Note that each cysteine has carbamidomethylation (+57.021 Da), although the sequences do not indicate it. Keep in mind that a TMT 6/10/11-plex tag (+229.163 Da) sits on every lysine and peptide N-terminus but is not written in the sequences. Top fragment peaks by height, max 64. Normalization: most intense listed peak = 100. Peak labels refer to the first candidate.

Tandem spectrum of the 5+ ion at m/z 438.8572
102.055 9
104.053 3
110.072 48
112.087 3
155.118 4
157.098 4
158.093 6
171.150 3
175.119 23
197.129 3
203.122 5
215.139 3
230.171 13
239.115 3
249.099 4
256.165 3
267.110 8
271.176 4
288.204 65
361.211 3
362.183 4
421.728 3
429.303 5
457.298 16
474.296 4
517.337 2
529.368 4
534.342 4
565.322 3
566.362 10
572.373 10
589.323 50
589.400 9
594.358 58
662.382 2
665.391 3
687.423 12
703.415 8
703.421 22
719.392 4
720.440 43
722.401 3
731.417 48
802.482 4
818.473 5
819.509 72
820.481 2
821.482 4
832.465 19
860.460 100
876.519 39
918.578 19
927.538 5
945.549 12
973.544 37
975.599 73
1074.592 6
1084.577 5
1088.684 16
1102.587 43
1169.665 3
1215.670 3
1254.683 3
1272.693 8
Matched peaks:
175.119 y1+ +R
589.400 y3+ +GK
720.440 y4+ +M
819.509 y5+ +V
918.578 y6+ +V
975.599 y7+ +G
1088.684 y8+ +L
457.298 b2+ +NL
594.358 b3+ +H
731.417 b4+ +H
860.460 b5+ +E
973.544 b6+ +L
1102.587 b7+ +E
1215.670 b8+ +L
1272.693 b9+ +G
158.093 y1-NH3+
572.373 y3-NH3+
703.415 y4-NH3+
802.482 y5-NH3+
421.728 b5-H2O++
1084.577 b7-H2O+
1254.683 b9-H2O+
429.303 a2+
566.362 a3+
703.421 a4+
832.465 a5+
945.549 a6+
1074.592 a7+
157.098 internal GV
239.115 internal HE-CO
249.099 internal HE-H2O
256.165 internal GVV
267.110 internal HE
102.055 immonium E
104.053 immonium M
110.072 immonium H
112.087 immonium R-NH3
230.171 cleaved tag
Candidate sequences:
  NLHHELELGVVMGKR	confident, 99%
PTMs: only the fixed ones | Calculated mass: 2189.2509 Da | Share of listed intensity explained: 76% | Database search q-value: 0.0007 | Order not shown by the fragments: N1-L2, G13-K14

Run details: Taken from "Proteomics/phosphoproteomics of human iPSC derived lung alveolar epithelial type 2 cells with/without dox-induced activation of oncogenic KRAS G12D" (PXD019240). Sample from Homo sapiens. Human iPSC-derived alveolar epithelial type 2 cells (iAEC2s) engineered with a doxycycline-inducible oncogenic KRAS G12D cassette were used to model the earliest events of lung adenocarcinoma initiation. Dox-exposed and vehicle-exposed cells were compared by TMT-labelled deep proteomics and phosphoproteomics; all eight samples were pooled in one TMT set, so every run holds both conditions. Conditions of this sample: strain: iPSC line with NKX2-1 GFP and SFTPC tdTomato reporters; material: iPSC-derived alveolar epithelial type 2 cells; genotype: doxycycline-inducible KRAS G12D in AAVS1; extract: whole proteome; tmt mix: doxycycline vs vehicle. Protease: trypsin. The instrument in this experiment was Q Exactive HF-X. Fragment peaks have been charge-reduced to 1+ wherever their charge could be determined.